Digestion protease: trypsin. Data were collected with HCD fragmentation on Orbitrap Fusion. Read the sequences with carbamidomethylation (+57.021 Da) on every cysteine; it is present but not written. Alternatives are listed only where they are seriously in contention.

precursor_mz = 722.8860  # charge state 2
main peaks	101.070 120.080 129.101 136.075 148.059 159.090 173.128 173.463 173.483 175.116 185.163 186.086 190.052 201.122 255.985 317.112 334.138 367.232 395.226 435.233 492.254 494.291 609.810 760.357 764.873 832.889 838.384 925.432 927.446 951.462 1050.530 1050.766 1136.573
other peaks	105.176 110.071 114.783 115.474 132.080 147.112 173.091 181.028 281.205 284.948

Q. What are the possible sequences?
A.
#1 [Gln->pyro-Glu]-QAVIVLSCVGPYR [very strong, 99%]

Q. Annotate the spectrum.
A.
101.070,immonium Q
136.075,immonium Y
173.128,LS-CO internal
175.116,y1
201.122,LS internal
367.232,a4
395.226,b4
435.233,y3
492.254,y4
494.291,b5
838.384,y7
951.462,y8
1050.530,y9

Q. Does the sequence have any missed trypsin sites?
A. No site was missed.

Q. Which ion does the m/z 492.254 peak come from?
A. That peak, m/z 492.254, is y4: the last 4 residues (GPYR), charge 1+.

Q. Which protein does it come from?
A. Saccharopine dehydrogenase-like oxidoreductase (ROHU_020140, A0A498N3L1), residues 94 to 106.

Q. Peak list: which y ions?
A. y1, y3, y4, y7, y8 and y9.